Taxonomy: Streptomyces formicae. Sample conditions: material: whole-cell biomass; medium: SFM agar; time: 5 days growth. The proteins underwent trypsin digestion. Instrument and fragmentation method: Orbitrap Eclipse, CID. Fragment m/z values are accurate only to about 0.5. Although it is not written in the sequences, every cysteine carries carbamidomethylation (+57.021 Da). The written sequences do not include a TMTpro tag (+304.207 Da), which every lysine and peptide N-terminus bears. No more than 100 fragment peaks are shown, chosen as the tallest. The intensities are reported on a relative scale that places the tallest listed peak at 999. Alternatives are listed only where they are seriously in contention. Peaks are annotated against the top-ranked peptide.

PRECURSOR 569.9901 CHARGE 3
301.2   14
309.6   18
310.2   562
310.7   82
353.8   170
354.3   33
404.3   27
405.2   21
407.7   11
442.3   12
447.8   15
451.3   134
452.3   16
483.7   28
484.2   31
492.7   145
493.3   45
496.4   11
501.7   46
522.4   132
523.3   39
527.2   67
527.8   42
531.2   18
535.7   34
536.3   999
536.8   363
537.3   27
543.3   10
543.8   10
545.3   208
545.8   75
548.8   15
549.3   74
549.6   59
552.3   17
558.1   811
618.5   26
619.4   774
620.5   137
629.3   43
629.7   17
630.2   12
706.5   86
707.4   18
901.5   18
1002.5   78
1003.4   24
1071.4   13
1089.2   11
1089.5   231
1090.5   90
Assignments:
310.2,y(3)++
353.8,y(4)++
404.3,y(5)++
451.3,y(1)+ or b(5)++
492.7,b(6)-H2O++
501.7,b(6)++
522.4,y(2)+
523.3,y(2)+ isotope
536.3,b(7)-H2O++
545.3,b(7)++
619.4,y(3)+
620.5,y(3)+ isotope
629.3,b(9)++
706.5,y(4)+
707.4,y(4)+ isotope
901.5,b(5)+
1002.5,b(6)+
1003.4,b(6)+ isotope
1089.5,b(7)+
1090.5,b(7)+ isotope
Proposed peptides:
1. TFFNSTSPAK [0.99]
PTMs: only the fixed ones | Molecular formula: C66[13C]14H124N14[15N]4O22 | Mass error: -0.2 ppm | Bonds covered: 5 of 9 | Protein: Desferrioxamine E biosynthesis protein DesD, Siderophore synthetase superfamily, group C, Siderophore synthetase component, ligase (KY5_2924, A0A291Q8I5) | Position in protein: 276-285 | Organism: Streptomyces formicae